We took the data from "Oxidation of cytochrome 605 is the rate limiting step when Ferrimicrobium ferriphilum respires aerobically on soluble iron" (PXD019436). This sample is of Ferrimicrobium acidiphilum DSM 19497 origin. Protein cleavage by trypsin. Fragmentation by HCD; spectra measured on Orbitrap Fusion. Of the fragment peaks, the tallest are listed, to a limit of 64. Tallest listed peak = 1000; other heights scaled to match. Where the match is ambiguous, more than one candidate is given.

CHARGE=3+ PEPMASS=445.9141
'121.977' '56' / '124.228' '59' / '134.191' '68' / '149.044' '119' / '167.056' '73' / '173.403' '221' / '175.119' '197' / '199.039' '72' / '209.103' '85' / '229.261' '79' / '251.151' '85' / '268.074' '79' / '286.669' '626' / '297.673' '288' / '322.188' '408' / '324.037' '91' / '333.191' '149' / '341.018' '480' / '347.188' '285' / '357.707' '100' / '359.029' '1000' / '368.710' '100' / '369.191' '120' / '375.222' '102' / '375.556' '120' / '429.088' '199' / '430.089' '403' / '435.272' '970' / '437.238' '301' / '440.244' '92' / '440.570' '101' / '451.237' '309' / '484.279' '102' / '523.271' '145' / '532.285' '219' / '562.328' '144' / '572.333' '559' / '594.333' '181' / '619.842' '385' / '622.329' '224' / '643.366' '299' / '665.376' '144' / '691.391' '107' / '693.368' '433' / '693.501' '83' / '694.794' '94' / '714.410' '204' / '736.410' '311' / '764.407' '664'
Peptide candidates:
1. PDRPGVAAHIFR (confidence 99%)
Formula: C60H94N20O15 | Monoisotopic mass: 1334.7208 Da | Mass error: -0.2 ppm | Share of listed intensity explained: 61% | Cleavages seen: 9 of 11 | Protein: Aspartokinase (ask, A0A0D8FUD5) | Neutral mass: 1334.720 Da | Order not shown by the fragments: P4-V6
Peaks accounted for:
'121.977' '56' = unassigned / '124.228' '59' = unassigned / '134.191' '68' = unassigned / '149.044' '119' = unassigned / '167.056' '73' = unassigned / '173.403' '221' = unassigned / '175.119' '197' = y1 / '199.039' '72' = unassigned / '209.103' '85' = int AH / '229.261' '79' = unassigned / '251.151' '85' = int HI / '268.074' '79' = unassigned / '286.669' '626' = y4^2+ / '297.673' '288' = unassigned / '322.188' '408' = y2 / '324.037' '91' = unassigned / '333.191' '149' = unassigned / '341.018' '480' = unassigned / '347.188' '285' = b7^2+ / '357.707' '100' = y6^2+ / '359.029' '1000' = unassigned / '368.710' '100' = unassigned / '369.191' '120' = b3 / '375.222' '102' = y10^3+ / '375.556' '120' = y10^3+ iso1 / '429.088' '199' = unassigned / '430.089' '403' = unassigned / '435.272' '970' = y3 / '437.238' '301' = unassigned / '440.244' '92' = p-NH3^3+ / '440.570' '101' = unassigned / '451.237' '309' = b9^2+ / '484.279' '102' = y9^2+ / '523.271' '145' = unassigned / '532.285' '219' = unassigned / '562.328' '144' = y10^2+ / '572.333' '559' = y4 / '594.333' '181' = a6 / '619.842' '385' = y11^2+ / '622.329' '224' = b6 / '643.366' '299' = y5 / '665.376' '144' = a7 / '691.391' '107' = unassigned / '693.368' '433' = b7 / '693.501' '83' = unassigned / '694.794' '94' = unassigned / '714.410' '204' = y6 / '736.410' '311' = a8 / '764.407' '664' = b8